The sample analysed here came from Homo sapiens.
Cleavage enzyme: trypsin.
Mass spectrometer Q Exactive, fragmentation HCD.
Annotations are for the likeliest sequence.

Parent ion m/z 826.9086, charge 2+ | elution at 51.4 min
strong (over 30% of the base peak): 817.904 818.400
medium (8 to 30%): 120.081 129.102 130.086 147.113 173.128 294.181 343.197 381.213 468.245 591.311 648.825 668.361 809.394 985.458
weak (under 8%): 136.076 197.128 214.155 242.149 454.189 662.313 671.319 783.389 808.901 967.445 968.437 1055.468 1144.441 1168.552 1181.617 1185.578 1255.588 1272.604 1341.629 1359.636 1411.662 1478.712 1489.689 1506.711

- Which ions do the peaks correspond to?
  y1 147.113 | y2 294.181 | y3 381.213 | y4 468.245 | y6 668.361 | y7 783.389 | y10 1181.617 | y10++ 591.311 | y11++ 648.825 | y12 1411.662 | b2 242.149 | b8 985.458 | b10 1185.578 | b11 1272.604 | b12 1359.636 | b13 1506.711 | y1-H2O 129.102 | y1-NH3 130.086 | b4-H2O 454.189 | b8-H2O 967.445 | b8-NH3 968.437 | b9-NH3 1055.468 | b10-NH3 1168.552 | b11-NH3 1255.588 | b12-H2O 1341.629 | b12-H2O++ 671.319 | b13-NH3 1489.689 | a2 214.155 | a13 1478.712 | parent-H2O++ 817.904 | parent-NH3++ 818.400 | F immonium 120.081

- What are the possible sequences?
  QLDDERIDSLSSFK
Probability correct: 99%

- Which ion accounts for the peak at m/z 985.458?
  The annotation at m/z 985.458 is b8, which stands for the first 8 residues (QLDDERID), charge 1+.